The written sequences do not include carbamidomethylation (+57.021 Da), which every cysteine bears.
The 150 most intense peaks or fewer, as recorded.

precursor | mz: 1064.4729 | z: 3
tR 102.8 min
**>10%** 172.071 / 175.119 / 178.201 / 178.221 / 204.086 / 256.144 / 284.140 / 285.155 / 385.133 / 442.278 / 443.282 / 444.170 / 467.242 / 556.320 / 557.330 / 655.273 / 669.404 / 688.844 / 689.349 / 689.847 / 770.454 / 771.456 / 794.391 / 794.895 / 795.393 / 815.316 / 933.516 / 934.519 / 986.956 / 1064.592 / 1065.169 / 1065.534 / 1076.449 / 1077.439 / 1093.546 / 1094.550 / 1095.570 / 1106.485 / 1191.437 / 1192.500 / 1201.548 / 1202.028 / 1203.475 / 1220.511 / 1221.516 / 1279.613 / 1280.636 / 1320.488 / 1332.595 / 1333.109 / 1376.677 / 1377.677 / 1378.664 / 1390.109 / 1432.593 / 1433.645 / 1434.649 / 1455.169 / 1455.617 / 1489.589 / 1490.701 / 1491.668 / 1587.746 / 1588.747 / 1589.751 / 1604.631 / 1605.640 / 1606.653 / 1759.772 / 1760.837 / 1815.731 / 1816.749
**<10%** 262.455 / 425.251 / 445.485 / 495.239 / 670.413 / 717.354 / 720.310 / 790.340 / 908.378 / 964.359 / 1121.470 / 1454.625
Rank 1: NGLEDNFCRNPDGDPGGPWCYTINPAVR 99%
Mods: only the fixed ones
Formula: C136H199N41O45S2
Precursor mass error: -0.5 ppm
Matched intensity: 65%
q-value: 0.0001
Precursor neutral mass: 3190.397 Da
Stretches of unproven order: N1-G2, E4-F7, C8-N10, P11-D12, G13-D14, P25-V27
Ion assignments: 172.07 (b2), 175.12 (y1), 256.14 (int(PW-CO)), 284.14 (int(PW)), 285.16 (b3), 385.13 (int(PDGD)), 425.25 (y4-NH3), 442.28 (y4), 443.28 (y4+i), 444.17 (int(PWC)), 495.24 (int(PGGPW)), 556.32 (y5), 669.40 (y6), 670.41 (y6+i), 688.84 (y11^2), 689.35 (y11^2+i), 689.85 (y11^2+2i), 717.35 (y12^2), 770.45 (y7), 771.46 (y7+i), 790.34 (b7), 794.39 (y14^2), 794.90 (y14^2+i), 795.39 (y14^2+2i), 908.38 (b17^2), 933.52 (y8), 934.52 (y8+i), 1093.55 (y9), 1094.55 (y9+i), 1201.55 (y21^2), 1203.48 (b10-NH3), 1220.51 (b10), 1221.52 (b10+i), 1279.61 (y10), 1376.68 (y11), 1377.68 (y11+i), 1432.59 (b12), 1490.70 (y13), 1604.63 (b14), 1605.64 (b14+i), 1606.65 (b14+2i), 1815.73 (b17), 1816.75 (b17+i)

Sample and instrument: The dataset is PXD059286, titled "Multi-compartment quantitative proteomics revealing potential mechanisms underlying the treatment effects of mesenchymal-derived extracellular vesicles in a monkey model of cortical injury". Taxonomy: Macaca mulatta. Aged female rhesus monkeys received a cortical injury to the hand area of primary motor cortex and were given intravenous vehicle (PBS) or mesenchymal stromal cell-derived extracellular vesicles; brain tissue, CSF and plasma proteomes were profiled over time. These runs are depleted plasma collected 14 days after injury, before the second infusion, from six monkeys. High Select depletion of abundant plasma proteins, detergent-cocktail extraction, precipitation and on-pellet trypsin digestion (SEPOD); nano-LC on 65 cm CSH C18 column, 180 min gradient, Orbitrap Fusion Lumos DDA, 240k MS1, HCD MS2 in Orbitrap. Sample details: material: depleted plasma; health: cortical injury of primary motor cortex; time: 14 days after injury (before second infusion). Proteolysis was carried out with trypsin. Instrument: Orbitrap Fusion Lumos, HCD.